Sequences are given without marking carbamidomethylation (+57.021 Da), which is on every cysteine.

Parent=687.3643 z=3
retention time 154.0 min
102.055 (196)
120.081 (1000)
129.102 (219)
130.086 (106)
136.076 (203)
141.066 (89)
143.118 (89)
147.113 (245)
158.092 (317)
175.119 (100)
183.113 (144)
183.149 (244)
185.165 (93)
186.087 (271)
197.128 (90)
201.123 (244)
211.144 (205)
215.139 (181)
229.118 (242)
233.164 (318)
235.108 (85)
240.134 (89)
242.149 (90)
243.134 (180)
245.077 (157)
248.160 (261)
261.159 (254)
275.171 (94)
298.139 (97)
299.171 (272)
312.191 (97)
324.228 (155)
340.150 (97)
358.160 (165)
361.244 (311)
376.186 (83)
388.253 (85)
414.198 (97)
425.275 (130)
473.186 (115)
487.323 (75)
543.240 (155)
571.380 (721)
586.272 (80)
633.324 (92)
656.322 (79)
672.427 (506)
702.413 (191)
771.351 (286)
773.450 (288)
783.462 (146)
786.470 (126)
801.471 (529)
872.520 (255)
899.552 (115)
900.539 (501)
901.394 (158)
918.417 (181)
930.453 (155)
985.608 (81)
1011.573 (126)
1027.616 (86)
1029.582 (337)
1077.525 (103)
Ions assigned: 147.113: y1 +K, 248.160: y2 +T, 361.244: y3 +I, 571.380: y5 +PI, 672.427: y6 +T, 801.471: y7 +E, 900.539: y8 +V, 1029.582: y9 +E, 186.087: b2 +NA, 299.171: b3 +L, 414.198: b4 +D, 543.240: b5 +E, 656.322: b6 +L, 771.351: b7 +D, 918.417: b8 +F, 129.102: y1-H2O, 130.086: y1-NH3, 783.462: y7-H2O, 1011.573: y9-H2O, 901.394: b8-NH3, 158.092: a2, 183.149: internal-PI-CO, 197.128: internal-IT-H2O, 201.123: internal-LD-CO, 211.144: internal-PI, 215.139: internal-IT, 229.118: internal-LD, 233.164: internal-FL-CO, 243.134: internal-EL, 245.077: internal-DE, 261.159: internal-FL, 312.191: internal-TPI, 324.228: internal-PII, 340.150: internal-LDE-H2O, 358.160: internal-LDE, 376.186: internal-LDF, 425.275: internal-TPII, 473.186: internal-DELD, 102.055: immonium E, 120.081: immonium F
Peptide call: NALDELDFLEVETPIITK, near certain, 99%
Modified residues: none; Molecular formula: C93H150N20O32; Monoisotopic mass: 2059.0725 Da; Precursor mass error: -0.7 ppm; Bonds covered: 15 of 17; Neutral mass: 2059.071 Da; Stretches of unproven order: N1-A2, P14-I15

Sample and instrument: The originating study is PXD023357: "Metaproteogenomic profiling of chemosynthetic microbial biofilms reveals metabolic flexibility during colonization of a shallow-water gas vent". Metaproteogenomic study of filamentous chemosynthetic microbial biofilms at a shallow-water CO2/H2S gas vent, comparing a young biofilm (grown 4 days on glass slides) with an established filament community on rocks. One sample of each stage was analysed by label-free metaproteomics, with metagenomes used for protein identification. The sample: organism: microbial mat metagenome (Epsilon- and Gammaproteobacteria); material: filamentous microbial biofilm; setting: shallow-water marine gas vent, about 3 m depth; extract: total protein, Laemmli buffer and urea, in-gel trypsin digest; method: label-free nanoLC-MS/MS, C18, Q Exactive HF, data-dependent acquisition. The digesting enzyme was trypsin.